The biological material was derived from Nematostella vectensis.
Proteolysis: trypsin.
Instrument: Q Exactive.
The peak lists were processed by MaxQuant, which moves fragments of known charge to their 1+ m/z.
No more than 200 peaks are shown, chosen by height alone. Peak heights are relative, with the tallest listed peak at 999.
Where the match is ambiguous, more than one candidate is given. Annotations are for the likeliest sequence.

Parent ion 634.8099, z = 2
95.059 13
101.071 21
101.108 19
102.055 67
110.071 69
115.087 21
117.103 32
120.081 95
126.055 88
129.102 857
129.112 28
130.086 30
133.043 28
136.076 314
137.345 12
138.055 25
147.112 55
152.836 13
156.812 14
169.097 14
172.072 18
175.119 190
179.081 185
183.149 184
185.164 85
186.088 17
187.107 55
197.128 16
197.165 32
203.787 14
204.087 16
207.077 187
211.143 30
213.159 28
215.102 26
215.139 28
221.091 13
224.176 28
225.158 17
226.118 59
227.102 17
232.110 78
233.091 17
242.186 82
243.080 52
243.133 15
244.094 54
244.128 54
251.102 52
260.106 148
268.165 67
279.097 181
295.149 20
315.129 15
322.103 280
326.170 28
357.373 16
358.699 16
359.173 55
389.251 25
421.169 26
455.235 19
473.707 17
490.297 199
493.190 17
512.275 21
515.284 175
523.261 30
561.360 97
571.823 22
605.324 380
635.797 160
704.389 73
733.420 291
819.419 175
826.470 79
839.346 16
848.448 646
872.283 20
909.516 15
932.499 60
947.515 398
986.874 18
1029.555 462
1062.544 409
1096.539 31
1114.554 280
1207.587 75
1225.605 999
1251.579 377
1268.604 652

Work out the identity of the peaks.
101.108 Imm-K, 129.112 Imm-R, 136.076 Imm-Y, 175.119 y(1), 179.081 a(1), 207.077 b(1), 322.103 b(2), 358.699 y(6)-NH3²⁺, 389.251 y(3), 421.169 b(3), 490.297 y(4), 523.261 y(9)-NH3²⁺, 605.324 y(5), 733.420 y(6), 848.448 y(7), 947.515 y(8), 1062.544 y(9), 1268.604 p

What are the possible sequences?
(+43.01)-YDVDKDTTLR (0.85) or anything else (0.15)

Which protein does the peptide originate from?
Voltage-dependent anion-selective channel protein 2 (NEMVEDRAFT_v1g194326, A7SWS9), residues 226 to 235.

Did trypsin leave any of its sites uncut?
1 skipped, after K5.

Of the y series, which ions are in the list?
y1, y3, y4, y5, y6, y7, y8 and y9.

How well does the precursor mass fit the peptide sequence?
Compared with the calculated m/z (634.8095), the error amounts to +0.6 ppm.